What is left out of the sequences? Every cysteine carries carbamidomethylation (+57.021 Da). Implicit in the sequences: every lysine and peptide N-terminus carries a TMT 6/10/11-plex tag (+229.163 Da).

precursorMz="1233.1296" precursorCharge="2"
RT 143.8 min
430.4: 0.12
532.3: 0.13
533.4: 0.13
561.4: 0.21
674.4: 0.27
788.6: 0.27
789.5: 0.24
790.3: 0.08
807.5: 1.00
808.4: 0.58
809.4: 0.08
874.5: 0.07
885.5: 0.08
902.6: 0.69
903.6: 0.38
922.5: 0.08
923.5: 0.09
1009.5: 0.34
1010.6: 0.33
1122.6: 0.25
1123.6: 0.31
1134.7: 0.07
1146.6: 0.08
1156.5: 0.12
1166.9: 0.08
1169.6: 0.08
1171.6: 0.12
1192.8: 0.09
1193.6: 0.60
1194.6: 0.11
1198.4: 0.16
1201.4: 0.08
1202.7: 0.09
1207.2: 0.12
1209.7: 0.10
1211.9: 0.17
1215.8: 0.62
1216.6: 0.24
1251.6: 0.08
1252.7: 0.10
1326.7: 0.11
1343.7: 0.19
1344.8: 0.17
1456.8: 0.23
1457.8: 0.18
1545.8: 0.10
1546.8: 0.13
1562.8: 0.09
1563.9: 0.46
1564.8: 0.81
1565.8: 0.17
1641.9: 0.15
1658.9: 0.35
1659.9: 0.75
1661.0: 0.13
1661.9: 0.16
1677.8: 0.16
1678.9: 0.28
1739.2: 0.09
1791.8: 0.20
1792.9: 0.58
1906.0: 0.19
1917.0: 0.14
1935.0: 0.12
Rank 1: ISMINNPSQEISDSSTPIFR
Confidence: confident
Mods: only the fixed ones | Formula: C103[13C]4H174N27[15N]O36S | Explained intensity: 50% | Backbone bonds with an ion: 11 of 19 | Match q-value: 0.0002 | Source protein: UDP-glucose:glycoprotein glucosyltransferase 1 (Uggt1, Q6P5E4) | Position in protein: 793-812 | Protein's organism: Mus musculus | Measured neutral mass: 2464.245 Da
Annotated peaks: b2 at 430.4; y4 at 532.3; b3 at 561.4; b4 at 674.4; b5 at 788.6; y7 at 807.5; y7 isotope at 808.4; a6 at 874.5; b6-NH3 at 885.5; b6 at 902.6; b6 isotope at 903.6; y8 at 922.5; y9 at 1009.5; y10 at 1122.6; y11 at 1251.6; b10-NH3 at 1326.7; b10 at 1343.7; b10 isotope at 1344.8; b11 at 1456.8; b11 isotope at 1457.8; y14-H2O at 1545.8; y14-NH3 at 1546.8; y14 at 1563.9; b13-NH3 at 1641.9; b13 at 1658.9; y15 at 1677.8; y16 at 1791.8; a16 at 1906.0; b16-NH3 at 1917.0

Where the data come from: Material from Mus musculus was analysed. Sample conditions: strain: NIH3T3; material: cell lysate; extract: biotinylated 20(S)-hydroxycholesterol probe pulldown; method: TMT6plex labelling, real-time search. Protease used: trypsin. Fragmentation type: CID. MS2 resolution: low (0.5 m/z tolerance).